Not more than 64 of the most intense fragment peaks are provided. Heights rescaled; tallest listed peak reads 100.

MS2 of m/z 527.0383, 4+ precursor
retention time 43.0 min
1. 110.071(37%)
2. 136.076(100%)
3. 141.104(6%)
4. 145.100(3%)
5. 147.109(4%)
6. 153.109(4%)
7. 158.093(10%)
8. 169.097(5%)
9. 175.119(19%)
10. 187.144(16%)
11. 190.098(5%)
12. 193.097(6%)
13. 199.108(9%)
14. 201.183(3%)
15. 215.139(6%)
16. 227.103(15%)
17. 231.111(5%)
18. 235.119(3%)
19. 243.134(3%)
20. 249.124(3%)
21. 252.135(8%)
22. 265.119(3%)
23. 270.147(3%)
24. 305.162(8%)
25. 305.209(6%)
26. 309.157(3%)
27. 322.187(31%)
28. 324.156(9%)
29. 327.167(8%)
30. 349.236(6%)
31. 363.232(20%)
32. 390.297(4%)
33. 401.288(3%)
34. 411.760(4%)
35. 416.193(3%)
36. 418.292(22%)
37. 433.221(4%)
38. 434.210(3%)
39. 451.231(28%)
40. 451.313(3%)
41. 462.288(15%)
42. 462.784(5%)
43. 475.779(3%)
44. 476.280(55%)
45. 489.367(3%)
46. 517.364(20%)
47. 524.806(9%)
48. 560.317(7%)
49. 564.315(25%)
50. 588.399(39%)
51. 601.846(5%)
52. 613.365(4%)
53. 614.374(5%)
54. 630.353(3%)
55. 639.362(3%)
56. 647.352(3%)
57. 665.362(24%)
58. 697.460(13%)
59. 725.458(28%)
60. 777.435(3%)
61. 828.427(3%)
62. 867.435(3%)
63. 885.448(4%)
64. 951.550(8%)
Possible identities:
1. (itraq8)-LVAHPEPATGYTLEFR: 0.99
Mods: an iTRAQ 8-plex tag on the N-terminus
Calculated mass: 2104.1260 Da
Precursor error: -0.9 ppm
Bonds covered: 15 of 15
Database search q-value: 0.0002
Precursor neutral mass: 2104.124 Da
Order taken from the database: none
Fragment ions:
1. 110.071(37%) = imm. H
2. 136.076(100%) = imm. Y
3. 141.104(6%) = ?
4. 145.100(3%) = ?
5. 147.109(4%) = ?
6. 153.109(4%) = ?
7. 158.093(10%) = y1-NH3
8. 169.097(5%) = int(PA)
9. 175.119(19%) = y1
10. 187.144(16%) = int(TL-CO)
11. 190.098(5%) = ?
12. 193.097(6%) = ?
13. 199.108(9%) = int(PE-CO)
14. 201.183(3%) = ?
15. 215.139(6%) = int(TL)
16. 227.103(15%) = int(PE)
17. 231.111(5%) = ?
18. 235.119(3%) = int(HP)
19. 243.134(3%) = int(LE)
20. 249.124(3%) = ?
21. 252.135(8%) = ?
22. 265.119(3%) = int(YT)
23. 270.147(3%) = ?
24. 305.162(8%) = y2-NH3
25. 305.209(6%) = ?
26. 309.157(3%) = ?
27. 322.187(31%) = y2
28. 324.156(9%) = int(PEP)
29. 327.167(8%) = int(PATG)
30. 349.236(6%) = ?
31. 363.232(20%) = b4++
32. 390.297(4%) = a1
33. 401.288(3%) = ?
34. 411.760(4%) = b5++
35. 416.193(3%) = ?
36. 418.292(22%) = b1
37. 433.221(4%) = y3-H2O
38. 434.210(3%) = y3-NH3
39. 451.231(28%) = y3
40. 451.313(3%) = ?
41. 462.288(15%) = ?
42. 462.784(5%) = ?
43. 475.779(3%) = ?
44. 476.280(55%) = b6++
45. 489.367(3%) = a2
46. 517.364(20%) = b2
47. 524.806(9%) = b7++
48. 560.317(7%) = b8++
49. 564.315(25%) = y4
50. 588.399(39%) = b3
51. 601.846(5%) = b9-H2O++
52. 613.365(4%) = ?
53. 614.374(5%) = ?
54. 630.353(3%) = b10-H2O++
55. 639.362(3%) = b10++
56. 647.352(3%) = y5-H2O
57. 665.362(24%) = y5
58. 697.460(13%) = a4
59. 725.458(28%) = b4
60. 777.435(3%) = ?
61. 828.427(3%) = y6
62. 867.435(3%) = y7-H2O
63. 885.448(4%) = y7
64. 951.550(8%) = b6

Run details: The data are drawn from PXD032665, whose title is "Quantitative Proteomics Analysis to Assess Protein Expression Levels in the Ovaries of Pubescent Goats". Sample source (organism): Capra hircus. Experimental condition: strain: Anhui white goat; material: ovary; itraq mix: prepubertal and pubertal ovaries. Proteolysis was carried out with trypsin. Run on Q Exactive HF.